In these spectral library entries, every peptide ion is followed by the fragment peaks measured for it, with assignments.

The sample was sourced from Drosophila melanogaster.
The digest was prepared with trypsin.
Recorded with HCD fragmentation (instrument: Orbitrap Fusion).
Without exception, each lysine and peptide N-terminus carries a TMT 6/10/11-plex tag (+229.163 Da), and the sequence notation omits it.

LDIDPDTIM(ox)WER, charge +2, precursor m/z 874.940
<120.081, 9.8>
<136.076, 19.9>
<159.092, 8.4> (imm(W))
<175.119, 30.6> (y1)
<188.160, 6.4>
<229.129, 11.9>
<230.170, 100.0> (whole tag)
<248.181, 16.4>
<312.177, 6.9>
<315.259, 15.7> (a1)
<343.254, 22.6> (b1)
<376.275, 26.3>
<458.281, 57.2> (b2)
<471.312, 8.5>
<571.365, 8.9> (b3)
<584.396, 8.1>
<614.407, 6.2>
<644.345, 8.3>
<656.311, 18.0>
<686.392, 80.8> (b4)
<743.414, 22.4>
<771.338, 8.8>
<786.457, 6.5>
<787.410, 32.3> (y6-CH4SO)
<842.941, 31.4> (precursor-CH4SO²⁺)
<843.442, 64.2>
<856.498, 23.9>
<898.473, 18.3> (b6)
<901.483, 46.0>
<939.453, 9.2>
<955.568, 8.7>
<981.470, 17.5>
<999.487, 70.0> (y8-CH4SO)
<1000.551, 18.6>
<1063.488, 6.2> (y8)
<1099.618, 6.8>
<1156.640, 18.8>
<1207.569, 26.2>
<1228.603, 6.3>
<1527.750, 8.0>
Estimated confidence: confident

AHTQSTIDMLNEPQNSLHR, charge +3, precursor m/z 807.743
<175.119, 24.4> (y1)
<226.119, 6.9> (internal PQ)
<230.170, 13.2> (whole tag)
<261.155, 6.3> (b3-H2O²⁺)
<278.674, 7.1>
<295.151, 6.7> (y2-NH3)
<301.207, 11.9> (b1)
<312.177, 18.3> (y2)
<320.192, 9.4>
<325.184, 19.8> (b4-H2O²⁺)
<334.190, 33.3> (b4²⁺)
<368.700, 19.6> (b5-H2O²⁺)
<377.706, 19.4> (b5²⁺)
<410.219, 25.6>
<410.271, 7.9> (a2)
<419.224, 38.1> (b6-H2O²⁺)
<426.228, 6.8> (y7²⁺)
<428.229, 12.6> (b6²⁺)
<438.266, 30.7> (b2)
<495.287, 8.3>
<512.295, 8.3> (y4)
<521.303, 8.4> (b3-H2O)
<533.280, 11.9> (b8-H2O²⁺)
<539.314, 20.3> (b3)
<542.285, 100.0> (b8²⁺)
<626.337, 15.6> (y5)
<667.372, 23.6> (b4)
<754.400, 17.2> (b5)
<834.421, 11.2> (b13²⁺)
<837.442, 9.7> (b6-H2O)
<851.448, 89.3> (y7)
<855.452, 10.6> (b6)
<962.480, 6.5> (y8-H2O)
<980.491, 14.2> (y8)
<1077.508, 7.5> (y9-NH3)
<1083.563, 28.8> (b8)
<1094.533, 33.1> (y9)
<1207.618, 9.7> (y10)
<1214.603, 6.6> (b9)
<1454.688, 7.9>
Estimated confidence: confident

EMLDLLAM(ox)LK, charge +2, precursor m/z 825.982
<120.081, 29.8>
<157.097, 4.6>
<185.092, 5.6>
<207.113, 6.4>
<230.170, 55.3> (whole tag)
<248.181, 21.1>
<299.191, 6.6>
<331.218, 8.7> (a1)
<343.254, 6.0>
<359.213, 18.9> (b1)
<376.275, 43.2> (y1)
<459.313, 11.1>
<489.360, 19.2> (y2)
<490.253, 14.0> (b2)
<507.316, 5.4>
<523.311, 5.6>
<571.365, 8.4>
<572.397, 16.6> (y3-CH4SO)
<603.337, 7.8> (b3)
<643.434, 15.9> (y4-CH4SO)
<657.450, 11.4>
<670.361, 7.0>
<691.438, 4.5>
<718.364, 47.6> (b4)
<718.433, 9.3>
<756.518, 9.3> (y5-CH4SO)
<758.944, 10.9>
<793.482, 4.5>
<793.983, 100.0> (precursor-CH4SO²⁺)
<818.470, 4.7>
<831.449, 22.0> (b5)
<831.515, 4.4>
<869.602, 10.5> (y6-CH4SO)
<944.532, 17.1> (b6)
<984.628, 6.3> (y7-CH4SO)
<1015.570, 14.6> (b7)
<1098.607, 8.1> (b8-CH4SO)
<1428.835, 6.0>
<1429.833, 10.5>
<1431.840, 8.9>
Estimated confidence: confident

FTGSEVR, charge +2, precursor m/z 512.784
<136.076, 24.5>
<147.113, 10.9>
<158.092, 23.5> (y1-NH3)
<175.119, 100.0> (y1)
<186.124, 11.0>
<204.134, 33.4>
<230.170, 94.5> (whole tag)
<248.181, 19.2>
<257.161, 10.2> (y2-NH3)
<273.212, 10.6>
<274.187, 66.1> (y2)
<278.113, 13.5>
<301.207, 14.9>
<344.213, 18.6>
<372.244, 22.7>
<376.275, 16.7>
<377.238, 12.2> (b1)
<443.281, 23.7>
<477.323, 10.3>
<519.312, 17.4>
<535.307, 14.3> (b3)
<556.365, 13.5>
<557.368, 18.4>
<594.344, 10.5> (a4)
<604.329, 9.6> (b4-H2O)
<622.339, 31.6> (b4)
<634.339, 32.9>
<648.331, 14.0> (y6)
<666.330, 9.8>
<703.361, 10.8>
<721.372, 32.5>
<723.387, 33.0> (a5)
<751.382, 65.7> (b5)
<795.399, 9.7>
<865.460, 9.6>
<866.436, 17.1>
<866.464, 10.7>
<867.430, 38.2>
<868.472, 12.2>
<869.438, 37.0>
Estimated confidence: confident

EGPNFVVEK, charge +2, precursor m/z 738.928
<173.150, 4.5>
<176.160, 6.3>
<186.153, 4.4>
<188.160, 6.8>
<212.103, 4.2> (internal PN)
<230.170, 100.0> (whole tag)
<248.181, 5.8>
<331.218, 30.2> (a1)
<359.172, 5.4> (internal PNF)
<359.213, 52.9> (b1)
<376.276, 49.1> (y1)
<388.198, 4.2>
<388.240, 4.8> (a2)
<416.193, 4.8> (internal GPNF)
<416.235, 27.8> (b2)
<505.319, 38.2> (y2)
<599.336, 5.4> (a4)
<604.388, 49.0> (y3)
<627.331, 24.0> (b4)
<703.457, 26.1> (y4)
<729.923, 8.1> (precursor-H2O²⁺)
<730.417, 15.5> (precursor-NH3²⁺)
<746.405, 27.8> (a5)
<774.400, 40.0> (b5)
<845.474, 14.0> (a6)
<850.525, 13.6> (y5)
<873.469, 39.3> (b6)
<964.569, 4.4> (y6)
<972.537, 22.1> (b7)
<1061.621, 13.1> (y7)
<1101.578, 15.9> (b8)
<1118.644, 25.4> (y8)
<1119.589, 5.6>
<1247.686, 9.1>
<1301.704, 4.1>
<1302.702, 5.0>
<1304.709, 4.2>
<1318.723, 17.9>
<1319.723, 36.1>
<1321.730, 32.0>
Estimated confidence: confident

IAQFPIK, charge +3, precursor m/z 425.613
<120.081, 82.0> (imm(F))
<173.150, 1.3>
<176.160, 1.7>
<183.149, 17.0> (internal PI-CO)
<186.153, 1.0>
<188.160, 1.5>
<211.144, 1.7> (internal PI)
<230.170, 40.2> (whole tag)
<231.113, 1.2>
<248.181, 1.7>
<293.710, 8.3> (y3²⁺)
<315.259, 20.0> (a1)
<331.254, 2.7>
<342.270, 3.2>
<343.254, 46.2> (b1)
<359.249, 2.5> (y1-NH3)
<370.302, 1.5>
<375.272, 1.7>
<376.276, 91.7> (y1)
<386.260, 1.2>
<386.296, 8.8> (a2)
<413.289, 1.5>
<413.308, 1.3>
<414.291, 83.5> (b2)
<431.318, 38.0>
<488.357, 1.1>
<489.360, 57.9> (y2)
<499.344, 2.8>
<514.355, 29.5> (a3)
<541.347, 1.8>
<542.350, 100.0> (b3)
<568.402, 1.1> (y3-H2O)
<585.410, 1.1>
<586.413, 58.8> (y3)
<644.398, 4.3>
<661.424, 11.6> (a4)
<672.392, 2.2> (b4-NH3)
<689.419, 12.2> (b4)
<733.482, 1.6> (y4)
Estimated confidence: confident